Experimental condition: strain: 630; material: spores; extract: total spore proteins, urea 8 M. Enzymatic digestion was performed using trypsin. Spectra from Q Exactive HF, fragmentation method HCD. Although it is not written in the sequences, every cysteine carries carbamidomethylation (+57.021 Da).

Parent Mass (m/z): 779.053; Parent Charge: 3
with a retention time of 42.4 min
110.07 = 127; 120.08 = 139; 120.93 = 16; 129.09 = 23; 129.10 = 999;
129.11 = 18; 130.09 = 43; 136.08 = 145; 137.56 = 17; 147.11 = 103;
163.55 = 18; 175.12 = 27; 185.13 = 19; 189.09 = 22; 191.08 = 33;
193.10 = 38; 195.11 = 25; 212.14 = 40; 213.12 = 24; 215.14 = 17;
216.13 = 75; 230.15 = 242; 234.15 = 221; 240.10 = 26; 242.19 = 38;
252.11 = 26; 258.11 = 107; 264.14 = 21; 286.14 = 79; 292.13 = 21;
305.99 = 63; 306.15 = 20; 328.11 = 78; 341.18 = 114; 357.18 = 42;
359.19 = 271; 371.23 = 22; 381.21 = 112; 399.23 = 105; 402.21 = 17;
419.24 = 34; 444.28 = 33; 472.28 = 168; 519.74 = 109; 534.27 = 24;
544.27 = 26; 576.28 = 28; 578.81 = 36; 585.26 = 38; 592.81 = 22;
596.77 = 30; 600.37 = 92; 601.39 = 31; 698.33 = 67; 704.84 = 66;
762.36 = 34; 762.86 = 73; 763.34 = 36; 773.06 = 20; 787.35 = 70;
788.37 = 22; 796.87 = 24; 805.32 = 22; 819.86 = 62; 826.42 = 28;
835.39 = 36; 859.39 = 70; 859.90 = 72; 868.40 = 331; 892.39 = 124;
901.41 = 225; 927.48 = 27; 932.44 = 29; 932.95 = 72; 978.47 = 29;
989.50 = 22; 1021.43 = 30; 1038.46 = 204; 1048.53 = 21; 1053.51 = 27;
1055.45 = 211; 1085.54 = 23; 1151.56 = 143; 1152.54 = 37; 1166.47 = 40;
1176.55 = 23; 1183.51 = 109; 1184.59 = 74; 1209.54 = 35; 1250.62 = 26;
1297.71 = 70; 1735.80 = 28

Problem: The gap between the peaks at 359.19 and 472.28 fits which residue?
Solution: A gap of 113.09 fits leucine or isoleucine (L/I), residue mass 113.08.

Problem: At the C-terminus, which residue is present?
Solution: The residue is lysine (K).

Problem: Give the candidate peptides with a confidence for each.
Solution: TKEIKPN[Deamidated]DSAVLHNENYFSK - probable

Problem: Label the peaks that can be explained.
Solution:
y1 +K	147.11
y2 +S	234.15
y3 +F	381.21
y4 +Y	544.27
y6 +EN	787.35
y7 +N	901.41
y8 +H	1038.46
y8²⁺	519.74
y9 +L	1151.56
y9²⁺	576.28
y10 +V	1250.62
y12²⁺ +SA	704.84
y13²⁺ +D	762.36
y15 +PN[Deamidated]	1735.80
y15²⁺	868.40
y16²⁺ +K	932.44
y18²⁺ +EI	1053.51
b2 +TK	230.15
b3 +E	359.19
b4 +I	472.28
b5 +K	600.37
b8 +PN[Deamidated]D	927.48
b10 +SA	1085.54
b11²⁺ +V	592.81
b12 +L	1297.71
y1-H2O	129.10
y1-NH3	130.09
y2-H2O	216.13
y8-NH3	1021.43
y15-H2O²⁺	859.39
b2-H2O	212.14
b2-NH3	213.12
b3-H2O	341.18
b10-H2O²⁺	534.27
a4	444.28
precursor-H2O³⁺	773.06
IK internal	242.19
HN internal	252.11
PN[Deamidated]D internal	328.11
KEI internal	371.23
PN[Deamidated]DSAV internal	585.26
imm(H)	110.07
imm(F)	120.08
imm(Y)	136.08

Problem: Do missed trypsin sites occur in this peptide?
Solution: Cleavage did not occur after K2; the total is 1.